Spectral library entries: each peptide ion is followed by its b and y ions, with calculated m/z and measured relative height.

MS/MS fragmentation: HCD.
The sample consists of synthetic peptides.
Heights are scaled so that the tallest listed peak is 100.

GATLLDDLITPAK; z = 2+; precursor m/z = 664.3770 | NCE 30
147.113 <23%> <y1>, 230.114 <45%> <b3>, 315.203 <76%> <y3>, 343.198 <22%> <b4>, 416.250 <49%> <y4>
529.334 <10%> <y5>, 757.445 <13%> <y7>, 872.472 <83%> <y8>, 985.556 <100%> <y9>, 1098.641 <18%> <y10>

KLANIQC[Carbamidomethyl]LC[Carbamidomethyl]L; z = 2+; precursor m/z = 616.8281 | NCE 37
132.102 <27%> <y1>, 242.186 <5%> <b2>, 270.679 <3%> <b5^2>, 292.133 <100%> <y2>, 313.223 <14%> <b3>
334.708 <11%> <b6^2>, 414.723 <11%> <b7^2>, 540.350 <38%> <b5>, 565.247 <2%> <y4>, 668.409 <40%> <b6>
828.440 <40%> <b7>, 941.524 <16%> <b8>

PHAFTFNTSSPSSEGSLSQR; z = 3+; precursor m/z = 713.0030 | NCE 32
175.119 <10%> <y1>, 235.119 <35%> <b2>, 303.178 <4%> <y2>, 306.156 <10%> <b3>, 351.174 <2%> <b6^2>
390.210 <18%> <y3>, 408.195 <11%> <b7^2>, 453.224 <11%> <b4>, 458.719 <11%> <b8^2>, 503.294 <12%> <y4>
524.257 <70%> <y10^2>, 554.272 <16%> <b5>, 567.773 <8%> <y11^2>, 590.326 <13%> <y5>, 647.347 <67%> <y6>
701.341 <23%> <b6>, 776.390 <23%> <y7>, 815.383 <23%> <b7>, 863.422 <44%> <y8>, 916.427 <9%> <y17^2>
916.431 <9%> <b8>, 950.454 <49%> <y9>, 1003.463 <6%> <b9>, 1047.506 <100%> <y10>, 1090.495 <15%> <b10>
1134.539 <22%> <y11>, 1221.571 <8%> <y12>, 1322.618 <3%> <y13>

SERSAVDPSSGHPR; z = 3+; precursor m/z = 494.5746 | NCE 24
175.119 <1%> <y1>, 205.119 <1%> <y3^2>, 233.630 <1%> <y4^2>, 266.130 <1%> <b5^2>, 272.172 <9%> <y2>
277.146 <5%> <y5^2>, 315.664 <1%> <b6^2>, 320.662 <1%> <y6^2>, 369.188 <100%> <y7^2>, 373.177 <17%> <b7^2>
373.183 <17%> <b3>, 409.231 <3%> <y3>, 421.704 <6%> <b8^2>, 426.702 <11%> <y8^2>, 465.220 <4%> <b9^2>
466.252 <10%> <y4>, 476.236 <1%> <y9^2>, 531.252 <7%> <b5>, 553.284 <23%> <y5>, 605.776 <5%> <b12^2>
630.321 <13%> <b6>, 633.321 <1%> <y12^2>, 640.316 <16%> <y6>, 737.369 <18%> <y7>, 745.348 <82%> <b7>
852.396 <3%> <y8>, 929.432 <2%> <b9>, 1073.486 <2%> <b11>

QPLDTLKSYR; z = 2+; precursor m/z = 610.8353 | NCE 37
175.119 <58%> <y1>, 226.119 <5%> <b2>, 333.700 <5%> <y5^2>, 338.182 <22%> <y2>, 339.203 <4%> <b3>
384.224 <12%> <y6^2>, 425.214 <80%> <y3>, 441.738 <16%> <y7^2>, 442.248 <6%> <b8^2>, 498.280 <4%> <y8^2>
546.806 <10%> <y9^2>, 553.309 <100%> <y4>, 666.393 <61%> <y5>, 767.441 <96%> <y6>, 882.468 <75%> <y7>
883.488 <28%> <b8>, 995.552 <94%> <y8>, 1046.552 <5%> <b9>, 1092.605 <9%> <y9>

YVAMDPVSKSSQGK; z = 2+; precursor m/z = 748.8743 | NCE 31
147.113 <4%> <y1>, 204.134 <10%> <y2>, 263.139 <74%> <b2>, 332.193 <2%> <y3>, 334.176 <58%> <b3>
419.225 <5%> <y4>, 459.256 <35%> <y9^2>, 465.217 <3%> <b4>, 506.257 <13%> <y5>, 516.770 <12%> <y10^2>
580.244 <14%> <b5>, 582.290 <11%> <y11^2>, 617.808 <56%> <y12^2>, 634.352 <9%> <y6>, 667.343 <11%> <y13^2>
677.296 <1%> <b6>, 721.384 <24%> <y7>, 776.365 <2%> <b7>, 820.452 <5%> <y8>, 917.505 <100%> <y9>
1032.532 <38%> <y10>, 1078.524 <1%> <b10>, 1163.573 <19%> <y11>, 1234.610 <40%> <y12>, 1293.614 <3%> <b12>
1333.678 <1%> <y13>, 1350.636 <1%> <b13>

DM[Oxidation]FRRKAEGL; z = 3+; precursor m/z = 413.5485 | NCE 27
132.102 <35%> <y1>, 189.123 <18%> <y2>, 263.070 <2%> <b2>, 415.254 <1%> <y7^2>, 425.721 <2%> <b6^2>
461.240 <5%> <b7^2>, 488.788 <8%> <y8^2>, 525.761 <34%> <b8^2>, 554.272 <100%> <b9^2>, 562.306 <2%> <y9^2>

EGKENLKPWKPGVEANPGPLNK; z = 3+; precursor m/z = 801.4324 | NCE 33
147.113 <29%> <y1>, 187.071 <11%> <b2>, 261.156 <39%> <y2>, 315.166 <15%> <b3>, 444.209 <9%> <b4>
471.293 <17%> <y4>, 528.314 <12%> <y5>, 596.820 <24%> <y12^2>, 625.367 <100%> <y6>, 671.336 <26%> <b6>
799.431 <26%> <b7>, 810.447 <16%> <y8>, 939.489 <23%> <y9>, 1192.632 <46%> <y12>

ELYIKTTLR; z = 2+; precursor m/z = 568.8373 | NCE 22
175.119 <12%> <y1>, 243.134 <29%> <b2>, 288.203 <3%> <y2>, 309.700 <4%> <y5^2>, 366.242 <6%> <y6^2>
389.251 <9%> <y3>, 406.197 <44%> <b3>, 447.774 <100%> <y7^2>, 490.298 <41%> <y4>, 504.316 <43%> <y8^2>
519.281 <20%> <b4>, 618.393 <73%> <y5>, 647.376 <3%> <b5>, 731.477 <44%> <y6>, 748.424 <2%> <b6>
894.541 <30%> <y7>, 962.556 <3%> <b8>